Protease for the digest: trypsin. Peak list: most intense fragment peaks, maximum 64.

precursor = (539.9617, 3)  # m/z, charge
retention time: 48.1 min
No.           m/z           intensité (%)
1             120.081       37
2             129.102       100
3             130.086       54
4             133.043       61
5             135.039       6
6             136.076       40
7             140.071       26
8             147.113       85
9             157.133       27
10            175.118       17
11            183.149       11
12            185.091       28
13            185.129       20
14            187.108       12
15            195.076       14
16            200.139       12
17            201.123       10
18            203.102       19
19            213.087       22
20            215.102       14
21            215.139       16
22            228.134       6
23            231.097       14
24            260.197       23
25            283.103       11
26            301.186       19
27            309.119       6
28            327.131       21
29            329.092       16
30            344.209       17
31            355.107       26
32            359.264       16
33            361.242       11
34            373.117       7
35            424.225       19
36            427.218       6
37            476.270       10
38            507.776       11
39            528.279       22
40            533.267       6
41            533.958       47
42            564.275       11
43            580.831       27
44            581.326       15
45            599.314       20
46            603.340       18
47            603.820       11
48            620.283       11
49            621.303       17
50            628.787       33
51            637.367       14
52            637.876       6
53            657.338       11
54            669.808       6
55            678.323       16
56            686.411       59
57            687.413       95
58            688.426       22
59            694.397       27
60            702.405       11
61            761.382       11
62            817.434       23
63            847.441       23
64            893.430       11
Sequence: ETNLSKKDVEDVLK
Match probability: 0.99
Modified residues: none
Monoisotopic mass: 1616.8621 Da
Mass error: +0.7 ppm
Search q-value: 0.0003
Observed mass: 1616.863 Da
Residues the ladder does not order: E1-T2, S5-K7, E10-D11
Peak annotations:
  147.113 y_1
  260.197 y_2
  359.264 y_3
  603.340 y_5
  702.405 y_6
  817.434 y_7
  580.831 y_10^2
  637.367 y_11^2
  694.397 y_12^2
  231.097 b_2
  129.102 y_1-H2O
  130.086 y_1-NH3
  213.087 b_2-H2O
  327.131 b_3-H2O
  564.275 b_10-NH3^2
  621.303 b_11-H2O^2
  203.102 a_2
  533.958 precursor-H2O^3